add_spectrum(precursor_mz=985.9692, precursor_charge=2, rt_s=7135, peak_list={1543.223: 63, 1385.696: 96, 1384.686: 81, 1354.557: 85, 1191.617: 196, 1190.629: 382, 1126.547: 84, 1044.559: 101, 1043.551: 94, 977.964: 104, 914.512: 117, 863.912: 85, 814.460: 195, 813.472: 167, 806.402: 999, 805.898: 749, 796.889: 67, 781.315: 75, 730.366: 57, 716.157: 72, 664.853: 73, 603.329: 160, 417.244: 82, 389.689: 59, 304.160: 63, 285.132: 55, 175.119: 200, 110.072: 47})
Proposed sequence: SSADPEGHFETPIWIER
Reliability: 99%
Formula: C88H127N23O29; Calculated mass: 1969.9170 Da; Mass error: +3.5 ppm; From protein: Neutral alpha-glucosidase AB (GANAB, Q14697); Measured neutral mass: 1969.924 Da; Stretches of unproven order: S1-D4, P5-E6, G7-H8, P12-I13
Ions assigned: 110.07 immonium H, 175.12 y1, 304.16 y2, 417.24 y3, 603.33 y4, 781.32 b8, 796.89 y13-H2O^2, 805.90 y13^2, 806.40 y13^2 iso1, 813.47 y6, 914.51 y7, 1043.55 y8, 1044.56 y8 iso1, 1190.63 y9, 1384.69 y11, 1385.70 y11 iso1

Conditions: Sample source (organism): Homo sapiens. Sample conditions: method: Q Exactive, LC-MS/MS. Dissociation method: HCD.